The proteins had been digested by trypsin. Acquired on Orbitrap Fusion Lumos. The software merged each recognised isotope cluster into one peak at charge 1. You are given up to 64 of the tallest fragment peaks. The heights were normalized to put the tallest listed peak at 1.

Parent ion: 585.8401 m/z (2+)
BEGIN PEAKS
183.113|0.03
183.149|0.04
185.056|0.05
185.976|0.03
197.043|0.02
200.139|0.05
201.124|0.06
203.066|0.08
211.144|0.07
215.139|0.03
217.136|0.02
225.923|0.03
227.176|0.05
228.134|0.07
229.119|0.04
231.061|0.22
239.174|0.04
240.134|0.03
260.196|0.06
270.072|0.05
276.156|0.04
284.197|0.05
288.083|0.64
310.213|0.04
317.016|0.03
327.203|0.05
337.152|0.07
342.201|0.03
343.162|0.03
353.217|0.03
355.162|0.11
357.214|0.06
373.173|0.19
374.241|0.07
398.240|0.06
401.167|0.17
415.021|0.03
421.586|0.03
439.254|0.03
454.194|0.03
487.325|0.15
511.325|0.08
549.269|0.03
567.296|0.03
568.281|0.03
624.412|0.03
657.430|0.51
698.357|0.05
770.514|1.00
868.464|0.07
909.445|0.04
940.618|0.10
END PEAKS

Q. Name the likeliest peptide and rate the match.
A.
1. DDGILAVLNIK, high

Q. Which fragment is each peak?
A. 260.196 is y2 +IK | 374.241 is y3 +N | 487.325 is y4 +L | 657.430 is y6 +AV | 770.514 is y7 +L | 940.618 is y9 +GI | 231.061 is b2 +DD | 288.083 is b3 +G | 401.167 is b4 +I | 357.214 is y3-NH3 | 270.072 is b3-H2O | 203.066 is a2 | 373.173 is a4 | 200.139 is internal-LN-CO | 227.176 is internal-IL | 228.134 is internal-LN | 284.197 is internal-GIL | 327.203 is internal-VLN | 398.240 is internal-AVLN

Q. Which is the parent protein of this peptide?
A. Protein HGH1 (HGH1, P48362), residues 121 to 131.

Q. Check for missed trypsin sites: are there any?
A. The peptide contains none.

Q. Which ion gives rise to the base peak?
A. The peak at m/z 770.514 is assigned to y7, which represents the last 7 residues (LAVLNIK), charge 1+.

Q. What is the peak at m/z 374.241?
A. That peak, m/z 374.241, is y3: the last 3 residues (NIK), charge 1+.